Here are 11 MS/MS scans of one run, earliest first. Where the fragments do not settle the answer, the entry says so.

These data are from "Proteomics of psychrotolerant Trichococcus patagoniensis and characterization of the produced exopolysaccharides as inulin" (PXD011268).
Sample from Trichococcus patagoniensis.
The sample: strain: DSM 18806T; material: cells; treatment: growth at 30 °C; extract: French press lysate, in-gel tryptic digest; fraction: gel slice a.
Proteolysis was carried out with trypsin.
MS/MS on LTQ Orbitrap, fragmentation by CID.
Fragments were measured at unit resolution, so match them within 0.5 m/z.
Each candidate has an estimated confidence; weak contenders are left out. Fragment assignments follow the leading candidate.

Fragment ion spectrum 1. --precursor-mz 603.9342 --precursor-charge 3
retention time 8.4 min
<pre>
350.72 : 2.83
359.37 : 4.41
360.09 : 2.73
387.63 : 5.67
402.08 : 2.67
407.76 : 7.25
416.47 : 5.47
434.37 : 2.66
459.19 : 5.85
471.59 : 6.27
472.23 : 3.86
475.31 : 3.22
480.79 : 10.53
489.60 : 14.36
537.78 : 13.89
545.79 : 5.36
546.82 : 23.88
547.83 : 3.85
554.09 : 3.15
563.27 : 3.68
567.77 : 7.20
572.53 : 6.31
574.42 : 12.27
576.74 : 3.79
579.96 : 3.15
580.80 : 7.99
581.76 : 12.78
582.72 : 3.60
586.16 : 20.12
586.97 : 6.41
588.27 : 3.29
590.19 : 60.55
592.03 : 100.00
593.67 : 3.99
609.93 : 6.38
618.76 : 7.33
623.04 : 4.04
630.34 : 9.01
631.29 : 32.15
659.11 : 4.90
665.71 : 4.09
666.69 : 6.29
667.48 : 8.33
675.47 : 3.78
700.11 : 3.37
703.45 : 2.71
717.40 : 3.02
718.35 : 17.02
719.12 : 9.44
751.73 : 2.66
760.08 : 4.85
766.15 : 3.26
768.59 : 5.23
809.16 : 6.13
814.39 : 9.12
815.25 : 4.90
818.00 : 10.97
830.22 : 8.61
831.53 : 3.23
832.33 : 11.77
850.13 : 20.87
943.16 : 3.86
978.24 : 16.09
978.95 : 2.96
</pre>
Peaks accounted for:
| m/z | ion |
|---|---|
| 402.08 | y3+ |
| 480.79 | y9++ or b8-H2O++ |
| 489.60 | b8++ |
| 574.42 | y5+ |
| 586.16 | b5-H2O+ |
| 586.97 | b5-H2O+ isotope |
| 590.19 | b10++ |
| 631.29 | y6+ |
| 667.48 | b12-H2O++ or y12++ |
| 718.35 | y7+ |
| 832.33 | y8+ or b7-H2O+ |
| 850.13 | b7+ |
| 978.24 | b8+ |
Interpretation: KAEM[+15.9949]QDMQNSGN[+0.9840]GQVR
Certainty: low
Competing matches: KAEMQDM[+15.9949]QNSGN[+0.9840]GQVR [very low]
The fragments leave the site open.

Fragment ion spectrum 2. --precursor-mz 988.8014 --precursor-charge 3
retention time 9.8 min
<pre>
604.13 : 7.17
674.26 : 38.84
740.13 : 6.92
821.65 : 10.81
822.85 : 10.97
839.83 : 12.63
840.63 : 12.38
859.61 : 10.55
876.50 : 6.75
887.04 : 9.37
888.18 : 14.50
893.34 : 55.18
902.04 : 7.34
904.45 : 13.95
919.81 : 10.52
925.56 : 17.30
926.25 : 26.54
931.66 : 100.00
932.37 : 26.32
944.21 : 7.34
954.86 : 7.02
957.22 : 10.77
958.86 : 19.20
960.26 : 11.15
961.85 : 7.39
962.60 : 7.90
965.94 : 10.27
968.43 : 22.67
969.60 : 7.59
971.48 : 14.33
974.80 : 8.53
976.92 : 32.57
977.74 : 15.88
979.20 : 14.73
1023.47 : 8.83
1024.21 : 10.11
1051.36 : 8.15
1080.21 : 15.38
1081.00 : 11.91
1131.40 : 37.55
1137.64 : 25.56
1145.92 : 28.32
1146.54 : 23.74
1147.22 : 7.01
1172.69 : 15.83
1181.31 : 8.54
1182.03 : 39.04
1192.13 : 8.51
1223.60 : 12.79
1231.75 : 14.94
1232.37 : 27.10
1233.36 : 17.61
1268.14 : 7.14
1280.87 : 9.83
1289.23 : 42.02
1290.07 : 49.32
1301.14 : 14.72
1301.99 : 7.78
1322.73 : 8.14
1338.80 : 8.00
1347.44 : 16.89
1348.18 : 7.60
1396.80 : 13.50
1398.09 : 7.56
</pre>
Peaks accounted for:
| m/z | ion |
|---|---|
| 674.26 | y7+ |
| 822.85 | b16++ |
| 839.83 | y16++ |
| 931.66 | y27+++ |
| 1023.47 | y20++ |
| 1131.40 | y22++ |
| 1137.64 | y11+ |
| 1145.92 | b22++ |
| 1182.03 | y23++ |
| 1232.37 | y24++ |
| 1289.23 | y25++ |
| 1290.07 | b26++ |
| 1347.44 | b27++ |
| 1396.80 | y27++ |
Interpretation: TANTNTTTNAPAKSNRPSYGQN[+0.9840]SGGSNPR
Certainty: moderate
Competing matches: TANTNTTTNAPAKSNRPSYGQ[+0.9840]NSGGSNPR [very low]
The fragments leave the site open.

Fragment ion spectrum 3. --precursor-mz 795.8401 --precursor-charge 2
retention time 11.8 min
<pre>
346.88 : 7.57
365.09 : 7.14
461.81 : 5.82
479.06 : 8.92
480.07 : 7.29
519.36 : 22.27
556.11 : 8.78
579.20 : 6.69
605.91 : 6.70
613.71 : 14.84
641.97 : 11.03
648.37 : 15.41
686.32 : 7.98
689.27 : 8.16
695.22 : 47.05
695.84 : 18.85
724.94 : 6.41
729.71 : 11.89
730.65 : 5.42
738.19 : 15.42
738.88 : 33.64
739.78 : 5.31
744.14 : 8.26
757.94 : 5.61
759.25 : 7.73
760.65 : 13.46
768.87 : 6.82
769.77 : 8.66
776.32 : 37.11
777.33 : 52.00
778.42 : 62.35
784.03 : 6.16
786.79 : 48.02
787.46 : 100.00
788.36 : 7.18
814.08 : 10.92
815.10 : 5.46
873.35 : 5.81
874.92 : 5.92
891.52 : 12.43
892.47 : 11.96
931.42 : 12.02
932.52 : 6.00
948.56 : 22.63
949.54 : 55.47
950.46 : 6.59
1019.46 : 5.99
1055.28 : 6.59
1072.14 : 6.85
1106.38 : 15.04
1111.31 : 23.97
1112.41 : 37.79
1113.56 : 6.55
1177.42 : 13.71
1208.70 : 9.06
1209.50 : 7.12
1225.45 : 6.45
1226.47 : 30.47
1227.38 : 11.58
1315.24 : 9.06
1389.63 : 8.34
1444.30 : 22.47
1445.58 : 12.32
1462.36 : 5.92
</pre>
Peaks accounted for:
| m/z | ion |
|---|---|
| 365.09 | b3+ |
| 479.06 | b4+ |
| 519.36 | y4+ |
| 613.71 | y10++ |
| 648.37 | y5+ |
| 686.32 | y11-H2O++ |
| 695.22 | y11++ |
| 738.88 | y12++ |
| 759.25 | y6-H2O+ |
| 777.33 | y6+ |
| 786.79 | precursor-H2O++ |
| 814.08 | b7+ |
| 815.10 | b7+ isotope |
| 931.42 | y8-H2O+ |
| 949.54 | y8+ |
| 950.46 | y8+ isotope |
| 1055.28 | b9-NH3+ |
| 1112.41 | y9+ |
| 1113.56 | y9+ isotope |
| 1226.47 | y10+ |
| 1227.38 | y10+ isotope |
| 1389.63 | y11+ |
Interpretation: NSYNYGDQ[+0.9840]ESREK
Certainty: moderate
Competing matches: NSYN[+0.9840]YGDQESREK [very low]
The fragments leave the site open.

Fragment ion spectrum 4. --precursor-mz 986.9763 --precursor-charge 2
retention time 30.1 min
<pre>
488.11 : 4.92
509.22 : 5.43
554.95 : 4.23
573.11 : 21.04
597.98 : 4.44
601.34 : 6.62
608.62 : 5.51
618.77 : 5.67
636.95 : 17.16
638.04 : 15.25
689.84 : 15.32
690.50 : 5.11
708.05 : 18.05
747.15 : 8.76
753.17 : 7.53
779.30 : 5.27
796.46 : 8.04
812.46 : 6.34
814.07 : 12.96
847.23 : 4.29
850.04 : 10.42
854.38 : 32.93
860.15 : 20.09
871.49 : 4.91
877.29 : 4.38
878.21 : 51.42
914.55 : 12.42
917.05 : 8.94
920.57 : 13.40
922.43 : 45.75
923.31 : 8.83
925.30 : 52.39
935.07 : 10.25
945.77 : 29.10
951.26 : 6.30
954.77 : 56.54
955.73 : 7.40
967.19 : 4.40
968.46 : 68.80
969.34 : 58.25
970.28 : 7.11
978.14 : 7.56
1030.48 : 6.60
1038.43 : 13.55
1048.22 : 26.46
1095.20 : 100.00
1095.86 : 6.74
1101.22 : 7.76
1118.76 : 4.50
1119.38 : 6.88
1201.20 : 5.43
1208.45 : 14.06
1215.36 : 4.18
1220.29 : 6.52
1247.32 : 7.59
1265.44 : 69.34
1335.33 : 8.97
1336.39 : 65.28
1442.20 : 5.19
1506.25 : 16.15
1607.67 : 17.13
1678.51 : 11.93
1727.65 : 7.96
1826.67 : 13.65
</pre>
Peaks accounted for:
| m/z | ion |
|---|---|
| 636.95 | b6+ |
| 708.05 | b7+ |
| 747.15 | b8-H2O+ |
| 753.17 | y7+ |
| 850.04 | a9+ |
| 854.38 | y8+ |
| 860.15 | b9-H2O+ |
| 878.21 | b9+ |
| 917.05 | b10-H2O+ |
| 925.30 | y9+ |
| 935.07 | b10+ |
| 1030.48 | b11-H2O+ |
| 1038.43 | y10+ |
| 1048.22 | b11+ |
| 1095.20 | y11+ |
| 1101.22 | b12-H2O+ |
| 1119.38 | b12+ |
| 1208.45 | y12+ |
| 1220.29 | b13+ |
| 1247.32 | y13-H2O+ |
| 1265.44 | y13+ |
| 1335.33 | b14+ |
| 1336.39 | y14+ |
| 1607.67 | y17+ |
| 1678.51 | y18+ |
| 1727.65 | b18+ |
| 1826.67 | b19+ |
Interpretation: M[+31.9898]MATGIAGIGLATDSM[+15.9949]SAVK
Certainty: low
Competing matches: MM[+31.9898]ATGIAGIGLATDSM[+15.9949]SAVK [low]
The fragments leave the site open.

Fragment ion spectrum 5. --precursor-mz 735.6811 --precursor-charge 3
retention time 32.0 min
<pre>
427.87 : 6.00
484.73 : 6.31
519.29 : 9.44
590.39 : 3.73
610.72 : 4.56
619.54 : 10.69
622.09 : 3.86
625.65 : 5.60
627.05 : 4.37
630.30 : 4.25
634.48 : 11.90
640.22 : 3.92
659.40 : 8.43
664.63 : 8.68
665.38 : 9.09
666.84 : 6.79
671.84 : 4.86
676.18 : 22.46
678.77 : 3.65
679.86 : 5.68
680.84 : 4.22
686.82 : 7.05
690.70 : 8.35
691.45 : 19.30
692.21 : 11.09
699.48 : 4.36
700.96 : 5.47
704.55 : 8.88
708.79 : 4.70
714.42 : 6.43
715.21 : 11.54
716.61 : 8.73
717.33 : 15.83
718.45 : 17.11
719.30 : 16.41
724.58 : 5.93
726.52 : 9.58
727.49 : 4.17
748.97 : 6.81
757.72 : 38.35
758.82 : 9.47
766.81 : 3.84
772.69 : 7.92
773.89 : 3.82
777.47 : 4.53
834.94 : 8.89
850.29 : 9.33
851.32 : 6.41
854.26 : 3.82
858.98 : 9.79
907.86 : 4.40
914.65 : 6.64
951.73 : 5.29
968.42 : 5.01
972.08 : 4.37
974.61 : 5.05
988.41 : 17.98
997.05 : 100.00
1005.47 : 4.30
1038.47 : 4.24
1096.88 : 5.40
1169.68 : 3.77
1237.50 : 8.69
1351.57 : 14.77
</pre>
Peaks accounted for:
| m/z | ion |
|---|---|
| 519.29 | y4+ |
| 619.54 | b10++ |
| 634.48 | y5+ |
| 665.38 | y16+++ |
| 691.45 | y6+ |
| 699.48 | b6-NH3+ |
| 716.61 | b6+ |
| 757.72 | b12++ |
| 834.94 | b14-H2O++ |
| 858.98 | y14++ |
| 968.42 | y8+ |
| 997.05 | y16++ |
| 1237.50 | b10+ |
| 1351.57 | b11+ |
Interpretation: LVFENLRN[+0.9840]SYNYGDQESR
Certainty: low
Competing matches: LVFEN[+0.9840]LRNSYNYGDQESR [very low]
The fragments leave the site open.

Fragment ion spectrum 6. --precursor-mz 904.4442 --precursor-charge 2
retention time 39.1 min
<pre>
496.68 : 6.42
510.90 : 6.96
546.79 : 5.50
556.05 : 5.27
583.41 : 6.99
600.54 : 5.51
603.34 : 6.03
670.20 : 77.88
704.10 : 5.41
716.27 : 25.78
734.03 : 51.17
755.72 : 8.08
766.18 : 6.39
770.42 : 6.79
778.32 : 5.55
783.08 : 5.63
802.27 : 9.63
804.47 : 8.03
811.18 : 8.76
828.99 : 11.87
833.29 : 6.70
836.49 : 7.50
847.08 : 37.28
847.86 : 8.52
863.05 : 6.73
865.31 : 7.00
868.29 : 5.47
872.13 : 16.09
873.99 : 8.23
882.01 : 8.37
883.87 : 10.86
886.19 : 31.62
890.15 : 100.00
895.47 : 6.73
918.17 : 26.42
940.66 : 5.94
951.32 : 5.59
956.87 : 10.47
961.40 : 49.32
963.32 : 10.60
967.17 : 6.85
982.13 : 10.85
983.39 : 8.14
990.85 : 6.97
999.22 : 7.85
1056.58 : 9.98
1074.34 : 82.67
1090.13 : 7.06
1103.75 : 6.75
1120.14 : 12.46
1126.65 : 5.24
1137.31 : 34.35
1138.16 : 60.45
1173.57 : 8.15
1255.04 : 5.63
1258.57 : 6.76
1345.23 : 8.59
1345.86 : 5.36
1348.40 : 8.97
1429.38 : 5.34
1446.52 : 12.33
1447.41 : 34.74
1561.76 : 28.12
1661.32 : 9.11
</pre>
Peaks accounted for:
| m/z | ion |
|---|---|
| 556.05 | y5-NH3+ |
| 670.20 | y6+ |
| 734.03 | b7+ |
| 802.27 | y15-H2O++ |
| 811.18 | y15++ |
| 833.29 | y7+ |
| 847.08 | b8+ |
| 890.15 | y8+ |
| 918.17 | b9+ |
| 961.40 | y9+ |
| 1074.34 | y10+ |
| 1120.14 | b11-H2O+ |
| 1138.16 | b11+ |
| 1173.57 | y11+ |
| 1348.40 | b13+ |
| 1429.38 | b14-H2O+ |
| 1447.41 | b14+ |
Interpretation: DAM[+15.9949]EN[+0.9840]GVLAGYPLVDVK
Certainty: high
Molecular formula: C79H126N18O28S | Precursor mass error: +1.6 ppm

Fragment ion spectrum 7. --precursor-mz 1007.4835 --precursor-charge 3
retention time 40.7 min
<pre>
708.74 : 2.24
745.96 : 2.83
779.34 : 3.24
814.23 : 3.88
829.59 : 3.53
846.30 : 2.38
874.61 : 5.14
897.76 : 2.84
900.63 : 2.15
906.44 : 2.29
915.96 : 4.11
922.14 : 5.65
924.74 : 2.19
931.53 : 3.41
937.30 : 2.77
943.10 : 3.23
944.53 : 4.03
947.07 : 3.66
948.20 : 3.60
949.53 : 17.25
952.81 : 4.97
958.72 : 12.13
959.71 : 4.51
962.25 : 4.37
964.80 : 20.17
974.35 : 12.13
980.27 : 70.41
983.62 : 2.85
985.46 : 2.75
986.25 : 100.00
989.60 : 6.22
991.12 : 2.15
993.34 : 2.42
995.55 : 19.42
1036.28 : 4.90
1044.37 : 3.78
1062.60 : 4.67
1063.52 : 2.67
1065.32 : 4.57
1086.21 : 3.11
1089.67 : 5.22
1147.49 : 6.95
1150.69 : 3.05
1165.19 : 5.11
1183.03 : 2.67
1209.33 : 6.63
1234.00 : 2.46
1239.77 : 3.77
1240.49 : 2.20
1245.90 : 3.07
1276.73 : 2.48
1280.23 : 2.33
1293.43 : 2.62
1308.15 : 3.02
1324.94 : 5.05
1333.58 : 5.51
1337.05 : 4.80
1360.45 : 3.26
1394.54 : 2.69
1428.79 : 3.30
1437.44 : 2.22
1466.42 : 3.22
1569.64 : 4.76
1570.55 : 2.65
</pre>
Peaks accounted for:
| m/z | ion |
|---|---|
| 779.34 | y7+ |
| 814.23 | b7+ |
| 949.53 | y9+ |
| 958.72 | b27+++ or y27-H2O+++ |
| 964.80 | y27+++ |
| 980.27 | b18++ |
| 1062.60 | y10+ |
| 1063.52 | y10+ isotope |
| 1147.49 | y22++ |
| 1183.03 | y23++ |
| 1394.54 | y13+ |
Interpretation: EKM[+15.9949]HNASTMAGM[+31.9898]AFANAFLGISHSIAHK
Certainty: low
Competing matches: EKM[+15.9949]HNASTM[+31.9898]AGMAFANAFLGISHSIAHK [very low]
The fragments leave the site open.

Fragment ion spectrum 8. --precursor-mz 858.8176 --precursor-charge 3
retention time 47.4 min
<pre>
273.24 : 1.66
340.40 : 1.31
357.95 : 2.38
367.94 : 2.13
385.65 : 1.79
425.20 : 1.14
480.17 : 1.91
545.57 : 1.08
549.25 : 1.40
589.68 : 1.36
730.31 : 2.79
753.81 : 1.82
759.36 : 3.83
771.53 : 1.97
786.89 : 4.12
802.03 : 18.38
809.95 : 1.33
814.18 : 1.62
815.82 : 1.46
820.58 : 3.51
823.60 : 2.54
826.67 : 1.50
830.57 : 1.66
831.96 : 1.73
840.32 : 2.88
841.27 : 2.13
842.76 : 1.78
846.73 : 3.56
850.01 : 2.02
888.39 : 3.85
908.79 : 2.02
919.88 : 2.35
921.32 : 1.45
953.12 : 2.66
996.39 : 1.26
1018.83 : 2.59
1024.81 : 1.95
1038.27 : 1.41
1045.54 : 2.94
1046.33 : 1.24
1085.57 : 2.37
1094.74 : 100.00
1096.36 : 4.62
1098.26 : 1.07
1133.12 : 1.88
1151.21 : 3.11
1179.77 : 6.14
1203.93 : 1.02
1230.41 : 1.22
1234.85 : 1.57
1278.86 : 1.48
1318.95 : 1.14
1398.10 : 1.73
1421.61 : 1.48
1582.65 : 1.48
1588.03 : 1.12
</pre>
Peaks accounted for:
| m/z | ion |
|---|---|
| 730.31 | y19+++ |
| 786.89 | y21+++ |
| 820.58 | y22+++ |
| 888.39 | y16++ |
| 953.12 | y17++ |
| 1085.57 | y19-H2O++ |
| 1094.74 | y19++ |
| 1151.21 | y20++ |
| 1179.77 | y21++ |
Interpretation: NTGLPWELGLAEAHQTLVLNKLR at M+1
Certainty: high
Molecular formula: C116H189N33O33

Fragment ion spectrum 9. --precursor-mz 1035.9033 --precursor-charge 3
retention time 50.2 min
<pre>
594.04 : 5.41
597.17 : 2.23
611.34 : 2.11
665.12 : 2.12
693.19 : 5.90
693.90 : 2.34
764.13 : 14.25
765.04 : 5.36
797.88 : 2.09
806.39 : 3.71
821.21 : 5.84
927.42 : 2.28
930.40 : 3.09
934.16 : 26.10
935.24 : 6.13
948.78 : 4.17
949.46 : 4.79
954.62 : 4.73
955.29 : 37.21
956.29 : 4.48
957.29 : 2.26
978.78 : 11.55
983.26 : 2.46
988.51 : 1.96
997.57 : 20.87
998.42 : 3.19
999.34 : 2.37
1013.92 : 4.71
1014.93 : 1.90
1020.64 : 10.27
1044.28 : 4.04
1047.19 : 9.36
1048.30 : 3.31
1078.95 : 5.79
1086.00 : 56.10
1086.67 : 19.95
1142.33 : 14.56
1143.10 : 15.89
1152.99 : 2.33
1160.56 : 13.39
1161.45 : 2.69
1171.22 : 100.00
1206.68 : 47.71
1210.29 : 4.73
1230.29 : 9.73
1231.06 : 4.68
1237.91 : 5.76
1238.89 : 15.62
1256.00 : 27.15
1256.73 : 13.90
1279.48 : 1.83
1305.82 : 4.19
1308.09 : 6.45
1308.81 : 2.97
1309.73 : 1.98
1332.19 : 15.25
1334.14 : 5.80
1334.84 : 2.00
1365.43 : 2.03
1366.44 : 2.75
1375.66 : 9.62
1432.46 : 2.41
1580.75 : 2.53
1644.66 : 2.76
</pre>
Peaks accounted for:
| m/z | ion |
|---|---|
| 594.04 | b7+ |
| 693.19 | b8+ |
| 764.13 | b9+ |
| 765.04 | b9+ isotope |
| 821.21 | b10+ |
| 930.40 | y16++ |
| 934.16 | b11+ |
| 935.24 | b11+ isotope |
| 955.29 | y27+++ |
| 978.78 | y28+++ |
| 1020.64 | y18-H2O++ or y18-NH3++ |
| 1044.28 | y8+ |
| 1047.19 | b12+ |
| 1048.30 | b12+ isotope |
| 1086.00 | y19++ |
| 1142.33 | y20++ |
| 1171.22 | y21++ |
| 1206.68 | y22++ |
| 1256.00 | y23++ |
| 1644.66 | y14+ |
Interpretation: VAAPVGVVAGIIPTTNPTSTTIFKAM[+15.9949]IC[+57.0215]MK at M+1
Certainty: low
Competing matches: VAAPVGVVAGIIPTTNPTSTTIFKAMIC[+57.0215]M[+15.9949]K at M+1 [low]
The fragments leave the site open.

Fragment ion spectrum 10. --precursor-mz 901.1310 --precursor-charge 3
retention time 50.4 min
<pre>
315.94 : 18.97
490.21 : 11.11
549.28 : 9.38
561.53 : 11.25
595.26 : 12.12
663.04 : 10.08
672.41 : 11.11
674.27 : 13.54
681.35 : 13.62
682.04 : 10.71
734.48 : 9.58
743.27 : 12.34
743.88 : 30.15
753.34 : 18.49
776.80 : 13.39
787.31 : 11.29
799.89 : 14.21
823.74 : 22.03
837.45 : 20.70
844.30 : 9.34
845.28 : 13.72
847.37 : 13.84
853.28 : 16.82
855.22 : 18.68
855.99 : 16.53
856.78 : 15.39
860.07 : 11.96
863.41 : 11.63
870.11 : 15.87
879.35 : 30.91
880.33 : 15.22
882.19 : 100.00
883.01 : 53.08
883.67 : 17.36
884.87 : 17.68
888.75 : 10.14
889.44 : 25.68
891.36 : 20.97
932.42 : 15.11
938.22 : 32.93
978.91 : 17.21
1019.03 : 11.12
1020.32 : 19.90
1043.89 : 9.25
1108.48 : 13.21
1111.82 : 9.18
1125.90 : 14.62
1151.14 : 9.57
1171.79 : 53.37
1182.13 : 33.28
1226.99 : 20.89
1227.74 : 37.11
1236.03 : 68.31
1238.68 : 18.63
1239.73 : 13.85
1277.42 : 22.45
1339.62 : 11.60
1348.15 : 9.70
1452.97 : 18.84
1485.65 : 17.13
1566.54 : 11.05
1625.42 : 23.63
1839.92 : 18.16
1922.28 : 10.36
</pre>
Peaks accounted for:
| m/z | ion |
|---|---|
| 549.28 | y5+ |
| 672.41 | b12-H2O++ |
| 674.27 | b6+ |
| 681.35 | b12++ |
| 823.74 | b15-H2O++ |
| 844.30 | b8+ |
| 882.19 | b16++ |
| 938.22 | y8+ |
| 978.91 | y17++ |
| 1020.32 | b18++ |
| 1171.79 | y21++ |
| 1236.03 | y22++ |
| 1238.68 | y11+ |
| 1239.73 | y11+ isotope |
| 1339.62 | y12+ |
| 1452.97 | y13+ |
Interpretation: TKEEADAVFEKITSNVFEISDVTK at M+1
Certainty: very high
Molecular formula: C119H190N28O43

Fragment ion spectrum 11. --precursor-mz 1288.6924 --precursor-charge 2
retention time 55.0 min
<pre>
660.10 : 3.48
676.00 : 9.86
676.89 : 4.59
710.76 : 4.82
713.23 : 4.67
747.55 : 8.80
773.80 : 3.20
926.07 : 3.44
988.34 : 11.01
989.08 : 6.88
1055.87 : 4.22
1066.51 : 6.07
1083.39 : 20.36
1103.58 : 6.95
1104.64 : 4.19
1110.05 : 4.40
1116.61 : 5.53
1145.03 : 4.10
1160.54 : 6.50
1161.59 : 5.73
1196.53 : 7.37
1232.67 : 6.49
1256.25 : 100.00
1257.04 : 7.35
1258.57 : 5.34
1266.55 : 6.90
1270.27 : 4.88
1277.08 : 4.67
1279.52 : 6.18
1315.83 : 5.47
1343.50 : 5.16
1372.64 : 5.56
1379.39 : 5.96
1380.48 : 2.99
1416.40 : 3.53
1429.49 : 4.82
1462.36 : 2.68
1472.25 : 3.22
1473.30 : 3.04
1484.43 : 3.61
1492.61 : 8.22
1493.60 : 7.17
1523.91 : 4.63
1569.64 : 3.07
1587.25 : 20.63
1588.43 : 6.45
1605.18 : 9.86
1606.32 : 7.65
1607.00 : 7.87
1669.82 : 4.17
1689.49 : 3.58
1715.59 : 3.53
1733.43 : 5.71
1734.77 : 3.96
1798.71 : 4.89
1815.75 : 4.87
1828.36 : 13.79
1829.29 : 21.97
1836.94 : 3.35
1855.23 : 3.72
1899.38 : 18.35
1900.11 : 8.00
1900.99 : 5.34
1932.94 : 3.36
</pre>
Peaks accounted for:
| m/z | ion |
|---|---|
| 713.23 | b7+ |
| 747.55 | y6+ |
| 988.34 | y9+ |
| 1066.51 | b10-NH3+ |
| 1083.39 | b10+ |
| 1103.58 | y10+ |
| 1104.64 | y10+ isotope |
| 1196.53 | b11+ |
| 1232.67 | y11+ |
| 1315.83 | a12+ |
| 1492.61 | y13+ |
| 1493.60 | y13+ isotope |
| 1900.11 | b18+ |
| 1900.99 | b18+ isotope |
Interpretation: WASLLAAEKILM[+15.9949]EDAGIAPLYQR at M+1
Certainty: very high
Molecular formula: C117H187N29O34S